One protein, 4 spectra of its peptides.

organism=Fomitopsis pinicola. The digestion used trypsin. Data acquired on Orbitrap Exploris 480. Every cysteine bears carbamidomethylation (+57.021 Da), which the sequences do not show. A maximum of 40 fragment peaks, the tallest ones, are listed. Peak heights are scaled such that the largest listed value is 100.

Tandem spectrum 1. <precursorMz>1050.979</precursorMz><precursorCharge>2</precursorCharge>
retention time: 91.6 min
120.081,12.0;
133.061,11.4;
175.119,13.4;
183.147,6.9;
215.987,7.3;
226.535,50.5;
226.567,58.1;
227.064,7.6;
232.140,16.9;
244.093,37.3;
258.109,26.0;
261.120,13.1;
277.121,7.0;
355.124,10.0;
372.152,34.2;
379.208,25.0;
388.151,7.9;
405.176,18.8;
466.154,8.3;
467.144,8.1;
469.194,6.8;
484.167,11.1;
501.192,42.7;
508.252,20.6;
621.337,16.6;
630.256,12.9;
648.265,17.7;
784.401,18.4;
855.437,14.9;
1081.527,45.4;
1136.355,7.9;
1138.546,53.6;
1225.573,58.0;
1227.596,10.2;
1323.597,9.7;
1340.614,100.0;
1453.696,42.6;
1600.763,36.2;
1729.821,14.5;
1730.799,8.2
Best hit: DQQEFIDSGPEAYLEFGR (almost certain)
Annotation: 1340.614 = y12; 1225.573 = y11; 1138.546 = y10; 1081.527 = y9; 501.192 = b4; 1453.696 = y13; 244.093 = b2; 1600.763 = y14; 372.152 = b3; 258.109 = int QE; 379.208 = y3; 508.252 = y4; 405.176 = int QEF; 784.401 = y6; 648.265 = b5; 232.140 = y2; 621.337 = y5; 855.437 = y7; 1729.821 = y15; 175.119 = y1; 630.256 = b5-H2O; 120.081 = immonium F; 484.167 = b4-NH3; 355.124 = b3-NH3; 1323.597 = y12-NH3; 227.064 = b2-NH3; 277.121 = int EF

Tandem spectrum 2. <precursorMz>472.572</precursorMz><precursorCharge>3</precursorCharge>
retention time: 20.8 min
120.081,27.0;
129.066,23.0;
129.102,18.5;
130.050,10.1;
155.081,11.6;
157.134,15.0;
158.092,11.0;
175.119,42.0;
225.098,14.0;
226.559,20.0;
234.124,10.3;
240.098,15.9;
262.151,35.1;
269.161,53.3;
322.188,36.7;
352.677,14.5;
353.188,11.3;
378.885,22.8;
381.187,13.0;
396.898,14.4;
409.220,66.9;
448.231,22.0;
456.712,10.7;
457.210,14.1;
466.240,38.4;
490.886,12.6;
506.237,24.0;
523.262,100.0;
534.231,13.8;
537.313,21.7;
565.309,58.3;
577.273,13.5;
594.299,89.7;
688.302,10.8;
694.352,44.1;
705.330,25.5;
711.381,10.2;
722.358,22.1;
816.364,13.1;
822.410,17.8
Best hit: AIHSGVEQANFSR (almost certain)
Annotation: 523.262 = y4; 594.299 = y5; 409.220 = b4; 565.309 = b6; 694.352 = b7; 175.119 = y1; 466.240 = b5; 322.188 = b3; 262.151 = y2; 120.081 = immonium F; 705.330 = y6-NH3; 506.237 = y4-NH3; 722.358 = y6; 448.231 = b5-H2O; 537.313 = a6; 822.410 = b8; 157.134 = a2; 352.677 = y6-H2O²⁺; 225.098 = int HS; 577.273 = y5-NH3; 381.187 = int HSGV; 158.092 = y1-NH3

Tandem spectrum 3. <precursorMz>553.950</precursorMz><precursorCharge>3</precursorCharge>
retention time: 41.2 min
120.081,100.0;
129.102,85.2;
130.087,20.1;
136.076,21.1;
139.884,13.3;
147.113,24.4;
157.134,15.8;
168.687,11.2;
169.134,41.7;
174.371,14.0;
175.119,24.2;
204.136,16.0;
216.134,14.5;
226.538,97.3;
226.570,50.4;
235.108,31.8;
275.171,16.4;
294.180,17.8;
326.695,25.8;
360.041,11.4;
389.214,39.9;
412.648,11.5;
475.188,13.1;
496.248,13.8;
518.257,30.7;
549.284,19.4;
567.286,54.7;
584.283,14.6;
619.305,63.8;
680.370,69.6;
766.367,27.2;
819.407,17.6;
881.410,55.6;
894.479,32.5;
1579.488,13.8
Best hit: VTAHSAIVDFTEGGQK (almost certain)
Annotation: 120.081 = immonium F; 129.102 = y1-H2O; 680.370 = b7; 619.305 = y6; 881.410 = y8; 567.286 = b6; 389.214 = y4; 894.479 = b9; 518.257 = y5; 766.367 = y7; 147.113 = y1; 130.087 = y1-NH3; 549.284 = b6-H2O; 275.171 = y2; 496.248 = b5

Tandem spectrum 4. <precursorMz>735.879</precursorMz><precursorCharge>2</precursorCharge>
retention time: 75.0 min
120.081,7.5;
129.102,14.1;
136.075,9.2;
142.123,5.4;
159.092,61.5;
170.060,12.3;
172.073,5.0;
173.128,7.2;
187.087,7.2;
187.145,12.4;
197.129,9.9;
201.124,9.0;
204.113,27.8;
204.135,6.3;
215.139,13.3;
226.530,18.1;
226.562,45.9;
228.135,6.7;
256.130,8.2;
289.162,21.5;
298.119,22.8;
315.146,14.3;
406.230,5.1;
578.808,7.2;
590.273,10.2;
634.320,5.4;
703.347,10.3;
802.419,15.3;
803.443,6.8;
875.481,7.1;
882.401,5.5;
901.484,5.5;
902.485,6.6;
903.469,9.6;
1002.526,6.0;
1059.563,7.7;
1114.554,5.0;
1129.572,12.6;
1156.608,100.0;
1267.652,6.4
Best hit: WQPGTVVLWDNR (almost certain)
Annotation: 1156.608 = y10; 159.092 = immonium W; 298.119 = b2-NH3; 289.162 = y2; 802.419 = y6; 315.146 = b2; 703.347 = y5; 590.273 = y4; 201.124 = int TV; 256.130 = int PGT; 1059.563 = y9; 173.128 = int TV-CO; 578.808 = y10²⁺; 1267.652 = y11-NH3; 1002.526 = y8; 901.484 = y7; 634.320 = y11-NH3²⁺

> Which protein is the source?
TauD/TfdA-like domain-containing protein (FOMPIDRAFT_1046262, S8FT35, Fomitopsis schrenkii).

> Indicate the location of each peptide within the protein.
DQQEFIDSGPEAYLEFGR (124-141), AIHSGVEQANFSR (238-250), WQPGTVVLWDNR (322-333), VTAHSAIVDFTEGGQK (334-349).

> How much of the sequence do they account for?
The sequence coverage is 59 of 380 residues, equal to 16%.